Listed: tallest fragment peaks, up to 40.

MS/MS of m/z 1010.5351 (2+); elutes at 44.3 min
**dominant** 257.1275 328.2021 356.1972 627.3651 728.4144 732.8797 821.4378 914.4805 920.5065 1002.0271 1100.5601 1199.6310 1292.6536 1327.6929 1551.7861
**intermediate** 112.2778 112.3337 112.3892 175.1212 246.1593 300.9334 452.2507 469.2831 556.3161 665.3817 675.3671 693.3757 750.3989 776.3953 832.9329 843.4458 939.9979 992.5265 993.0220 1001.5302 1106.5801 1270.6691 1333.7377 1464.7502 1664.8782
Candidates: {"AANVISHGAVWADTPANVAR": 0.99}
PTMs: none; Calculated monoisotopic mass: 2019.0286 Da; Mass error: +13.4 ppm; Explained intensity: 88%; Backbone bonds with an ion: 14 of 19; Observed mass: 2019.056 Da
Explained peaks: 175.1212 y1+, 246.1593 y2+, 627.3651 y6+, 728.4144 y7+, 843.4458 y8+, 914.4805 y9+, 1100.5601 y10+, 1199.6310 y11+, 1270.6691 y12+, 1327.6929 y13+, 1464.7502 y14+, 732.8797 y14++, 1551.7861 y15+, 776.3953 y15++, 1664.8782 y16+, 832.9329 y16++, 257.1275 b3+, 356.1972 b4+, 469.2831 b5+, 556.3161 b6+, 693.3757 b7+, 750.3989 b8+, 821.4378 b9+, 920.5065 b10+, 1106.5801 b11+, 1292.6536 b13+, 328.2021 y3-NH3+, 675.3671 b7-H2O+, 665.3817 a7+, 1001.5302 parent-H2O++, 1002.0271 parent-NH3++

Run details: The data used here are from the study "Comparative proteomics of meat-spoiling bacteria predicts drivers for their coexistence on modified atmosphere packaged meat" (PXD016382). Sample conditions: material: bacterial cells; medium: meat simulation medium; time: exponential growth phase. The proteins were cleaved with trypsin. Tandem mass spectra were obtained on Q Exactive HF-X by means of HCD fragmentation.